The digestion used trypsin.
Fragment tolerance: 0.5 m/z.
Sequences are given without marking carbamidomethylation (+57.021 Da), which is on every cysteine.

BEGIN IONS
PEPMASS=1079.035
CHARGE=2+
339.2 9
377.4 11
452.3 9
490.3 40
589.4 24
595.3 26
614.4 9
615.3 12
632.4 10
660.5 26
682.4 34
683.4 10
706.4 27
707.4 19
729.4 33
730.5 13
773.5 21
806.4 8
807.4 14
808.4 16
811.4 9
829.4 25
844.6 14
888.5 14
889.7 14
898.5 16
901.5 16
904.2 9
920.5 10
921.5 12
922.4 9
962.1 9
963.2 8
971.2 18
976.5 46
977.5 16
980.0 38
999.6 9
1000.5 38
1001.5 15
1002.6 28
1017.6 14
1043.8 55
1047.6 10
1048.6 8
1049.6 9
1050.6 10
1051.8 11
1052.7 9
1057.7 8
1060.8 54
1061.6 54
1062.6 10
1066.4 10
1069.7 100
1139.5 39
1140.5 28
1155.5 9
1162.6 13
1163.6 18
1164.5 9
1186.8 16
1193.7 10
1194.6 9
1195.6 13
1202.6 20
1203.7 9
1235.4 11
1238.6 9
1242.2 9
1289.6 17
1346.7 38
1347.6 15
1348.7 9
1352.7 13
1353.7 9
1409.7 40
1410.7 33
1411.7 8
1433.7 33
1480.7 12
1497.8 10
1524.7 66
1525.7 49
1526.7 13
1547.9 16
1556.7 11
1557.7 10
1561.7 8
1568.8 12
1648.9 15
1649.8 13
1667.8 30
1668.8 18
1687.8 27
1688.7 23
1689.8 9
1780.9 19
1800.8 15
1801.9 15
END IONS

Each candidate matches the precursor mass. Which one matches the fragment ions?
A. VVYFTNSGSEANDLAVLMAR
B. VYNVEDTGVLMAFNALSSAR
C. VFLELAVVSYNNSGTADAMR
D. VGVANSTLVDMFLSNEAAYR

Option A: VVYFTNSGSEANDLAVLMAR.

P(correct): 99%
Ions assigned: 377.4 [y3], 490.3 [y4], 589.4 [y5], 660.5 [y6], 706.4 [b6-18], 773.5 [y7], 811.4 [b7], 888.5 [y8], 898.5 [y17^2], 980.0 [y18^2], 1002.6 [y9], 1066.4 [b10-18], 1069.7 [precursor-18^2], 1155.5 [b11], 1202.6 [y11], 1203.7 [y11 iso1], 1289.6 [y12], 1346.7 [y13], 1347.6 [y13 iso1], 1433.7 [y14], 1480.7 [b14-17], 1497.8 [b14], 1547.9 [y15], 1568.8 [b15], 1648.9 [y16], 1667.8 [b16], 1668.8 [b16 iso1], 1780.9 [b17]